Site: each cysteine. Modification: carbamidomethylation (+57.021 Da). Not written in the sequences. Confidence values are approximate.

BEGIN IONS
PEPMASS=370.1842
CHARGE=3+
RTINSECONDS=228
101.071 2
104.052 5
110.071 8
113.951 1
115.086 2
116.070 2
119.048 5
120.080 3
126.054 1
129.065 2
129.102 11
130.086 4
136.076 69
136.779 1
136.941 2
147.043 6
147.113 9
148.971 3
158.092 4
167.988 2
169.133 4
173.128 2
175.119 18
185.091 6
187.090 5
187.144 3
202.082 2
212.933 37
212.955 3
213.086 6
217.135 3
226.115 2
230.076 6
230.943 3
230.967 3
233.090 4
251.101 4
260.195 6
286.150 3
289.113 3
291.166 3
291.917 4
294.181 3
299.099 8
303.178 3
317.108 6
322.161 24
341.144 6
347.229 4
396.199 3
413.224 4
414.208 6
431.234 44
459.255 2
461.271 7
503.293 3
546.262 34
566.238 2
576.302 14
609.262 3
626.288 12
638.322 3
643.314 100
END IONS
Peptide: NSSISGPFGSR (30%); else other (70%)
Ion assignments: 120.08 Imm-F, 158.09 y1-17, 175.12 y1, 202.08 b2, 289.11 b3, 546.26 b6, 626.29 b7-17, 643.31 b7

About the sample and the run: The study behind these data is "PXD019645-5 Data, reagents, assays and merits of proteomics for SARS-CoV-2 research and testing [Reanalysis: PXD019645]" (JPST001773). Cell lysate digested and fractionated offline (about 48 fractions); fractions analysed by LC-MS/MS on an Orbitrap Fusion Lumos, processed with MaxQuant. The enzyme used for digestion was trypsin. Acquired on Orbitrap Fusion Lumos.